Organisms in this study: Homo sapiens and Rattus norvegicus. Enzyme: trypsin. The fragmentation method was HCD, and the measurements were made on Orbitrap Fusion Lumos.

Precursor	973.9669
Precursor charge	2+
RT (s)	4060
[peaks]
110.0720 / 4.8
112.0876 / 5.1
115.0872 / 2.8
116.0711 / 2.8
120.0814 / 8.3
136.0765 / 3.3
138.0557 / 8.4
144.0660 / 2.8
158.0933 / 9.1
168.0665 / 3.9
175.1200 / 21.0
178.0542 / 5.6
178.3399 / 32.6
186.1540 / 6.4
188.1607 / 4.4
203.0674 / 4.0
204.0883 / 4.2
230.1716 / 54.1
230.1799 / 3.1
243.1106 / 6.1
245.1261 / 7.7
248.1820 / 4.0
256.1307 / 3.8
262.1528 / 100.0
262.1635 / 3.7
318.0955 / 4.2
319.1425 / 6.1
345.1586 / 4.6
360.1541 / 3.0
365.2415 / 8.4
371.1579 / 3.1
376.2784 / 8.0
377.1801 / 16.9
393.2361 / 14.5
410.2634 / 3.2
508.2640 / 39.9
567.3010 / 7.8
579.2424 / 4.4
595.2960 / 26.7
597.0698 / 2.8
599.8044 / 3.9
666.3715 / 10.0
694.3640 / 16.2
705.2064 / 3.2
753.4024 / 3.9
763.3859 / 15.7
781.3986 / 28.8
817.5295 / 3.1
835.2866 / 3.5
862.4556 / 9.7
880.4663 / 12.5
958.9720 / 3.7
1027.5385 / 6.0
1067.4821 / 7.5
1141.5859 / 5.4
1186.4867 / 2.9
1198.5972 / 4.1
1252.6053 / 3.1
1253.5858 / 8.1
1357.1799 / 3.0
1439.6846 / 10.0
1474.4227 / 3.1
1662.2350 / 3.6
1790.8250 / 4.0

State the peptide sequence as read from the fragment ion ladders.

From precursor m/z 973.9669 and charge 2+, the neutral mass comes to 1945.919 Da.

y ladder, read from the C-terminal end, beginning with water plus a proton (19.018):
y1 175.1200: +156.1022 = R
y2 262.1528: +87.0328 = S
y3 377.1801: +115.0273 = D
y5 579.2424: +202.0623 = possibly A + M, or D + S (order not shown)
y? 1067.4821: +488.2397 = a stretch that the mass alone does not identify
y? 1253.5858: +186.1037 = possibly S + V (order not shown)
y? 1439.6846: +186.0988 = possibly W, or S + V (order not shown)
Going from the last y ion to the whole peptide (MH+): 507.24 = possibly D + Y, or M + M(+15.99), after taking off the terminal +229.16 (order not shown)

b ladder, read from the N-terminal end, beginning with a proton (1.007):
b1 393.2361: +392.2288 = Y with the terminal +229.16
b2 508.2640: +115.0279 = D
b3 595.2960: +87.0320 = S
b4 694.3640: +99.0680 = V
b5 781.3986: +87.0346 = S
b6 880.4663: +99.0677 = V
b7 1027.5385: +147.0722 = F
b8 1141.5859: +114.0474 = N
b9 1198.5972: +57.0113 = G

The complement of y 579.2424 lies 170.09 from b 1198.5972: possibly A + V, or G + L/I (order not shown)

Partial sequence: [TMT6plex]-YDSVSVFNG<gap 170.09><gap 202.0623>DSR.

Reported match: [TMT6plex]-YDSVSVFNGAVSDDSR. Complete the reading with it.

AV weighs 170.106, for the gap of 170.09.
SD weighs 202.059, for the gap of 202.0623.
Calculated mass 1945.922 Da; observed 1945.919 Da.

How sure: near certain, 99%
Ions assigned: y1 175.1200, y2 262.1528, y3 377.1801, y5 579.2424, y10 1067.4821, y12 1253.5858, y14 1439.6846, b1 393.2361, b2 508.2640, b3 595.2960, b4 694.3640, b5 781.3986, b6 880.4663, b7 1027.5385, b8 1141.5859, b9 1198.5972, y1-NH3 158.0933, y2-NH3 245.1261, y3-NH3 360.1541, b5-H2O 763.3859, b6-H2O 862.4556, b10-NH3 1252.6053, a1 365.2415, a3 567.3010, a4 666.3715, a5 753.4024, internal DS 203.0674, internal NGA 243.1106, internal SDD 318.0955, internal FNG 319.1425, Imm-R-NH3 112.0876, Imm-F 120.0814, Imm-Y 136.0765, tag ion 230.1716